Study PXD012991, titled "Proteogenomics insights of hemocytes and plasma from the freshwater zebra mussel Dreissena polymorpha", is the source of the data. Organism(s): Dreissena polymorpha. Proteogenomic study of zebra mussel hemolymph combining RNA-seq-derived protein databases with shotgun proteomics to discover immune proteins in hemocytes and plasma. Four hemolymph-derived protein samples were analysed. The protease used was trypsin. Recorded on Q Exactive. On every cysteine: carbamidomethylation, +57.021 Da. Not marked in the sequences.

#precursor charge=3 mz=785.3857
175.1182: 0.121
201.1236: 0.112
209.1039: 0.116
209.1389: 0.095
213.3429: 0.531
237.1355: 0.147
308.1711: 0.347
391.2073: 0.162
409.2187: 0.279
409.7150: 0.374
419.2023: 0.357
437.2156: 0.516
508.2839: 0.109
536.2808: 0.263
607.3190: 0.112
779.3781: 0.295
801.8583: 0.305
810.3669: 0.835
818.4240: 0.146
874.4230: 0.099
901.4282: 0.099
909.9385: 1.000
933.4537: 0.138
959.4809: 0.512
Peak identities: 909.9385 is y17++, 810.3669 is y15++, 437.2156 is b4, 959.4809 is y18++, 409.7150 is y7++, 419.2023 is b4-H2O, 308.1711 is int. VAH, 801.8583 is y15-NH3++, 779.3781 is precursor-H2O+++, 409.2187 is a4, 536.2808 is b5, 237.1355 is int. HV, 818.4240 is y7, 933.4537 is y8, 175.1182 is y1, 209.1039 is int. AH, 201.1236 is a2, 607.3190 is b6, 874.4230 is y16++, 901.4282 is y17-NH3++, 209.1389 is int. HV-CO
Likeliest peptide: EVAHVAKPTSGQTDDNTTGNRR (90%)
Chemical formula: C94H156N34O37
Calculated monoisotopic mass: 2353.1371 Da
Precursor error: -0.8 ppm
Share of listed intensity explained: 89%
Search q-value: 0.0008
Observed mass: 2353.135 Da
Order not fixed by the main ion series: E1-H4, P8-D14, N16-R21